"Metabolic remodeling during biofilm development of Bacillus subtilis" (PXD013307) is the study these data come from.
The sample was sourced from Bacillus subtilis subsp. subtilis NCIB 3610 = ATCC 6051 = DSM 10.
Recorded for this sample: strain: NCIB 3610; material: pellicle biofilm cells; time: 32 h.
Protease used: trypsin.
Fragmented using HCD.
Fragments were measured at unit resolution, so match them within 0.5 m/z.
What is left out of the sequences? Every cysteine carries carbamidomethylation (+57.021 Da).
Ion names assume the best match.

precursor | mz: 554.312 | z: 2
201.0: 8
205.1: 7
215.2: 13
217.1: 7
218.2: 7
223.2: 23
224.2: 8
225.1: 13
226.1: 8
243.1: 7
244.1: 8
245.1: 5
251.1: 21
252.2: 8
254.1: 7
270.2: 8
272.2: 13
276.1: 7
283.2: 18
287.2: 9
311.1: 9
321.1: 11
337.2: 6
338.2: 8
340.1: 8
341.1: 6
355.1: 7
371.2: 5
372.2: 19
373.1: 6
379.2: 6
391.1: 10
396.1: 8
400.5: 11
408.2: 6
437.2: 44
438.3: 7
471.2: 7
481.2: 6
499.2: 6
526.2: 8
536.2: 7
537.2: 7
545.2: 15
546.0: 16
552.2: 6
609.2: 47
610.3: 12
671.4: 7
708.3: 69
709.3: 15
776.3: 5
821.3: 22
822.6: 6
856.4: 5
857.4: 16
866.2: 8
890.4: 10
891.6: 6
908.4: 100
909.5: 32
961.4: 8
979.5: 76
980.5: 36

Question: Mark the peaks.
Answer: 287.2 is b3, 321.1 is y2-NH3, 338.2 is y2, 372.2 is a4, 437.2 is y3, 438.3 is y3 isotope, 471.2 is a5, 481.2 is b5-H2O, 499.2 is b5, 545.2 is p-H2O++, 552.2 is y4, 609.2 is y5, 610.3 is y5 isotope, 671.4 is b7, 708.3 is y6, 709.3 is y6 isotope, 821.3 is y7, 890.4 is y8-H2O, 908.4 is y8, 909.5 is y8 isotope, 961.4 is y9-H2O, 979.5 is y9, 980.5 is y9 isotope

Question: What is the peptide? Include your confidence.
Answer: {"KASIVGDVYR": "secure"}

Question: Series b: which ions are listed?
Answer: b3, b5 and b7.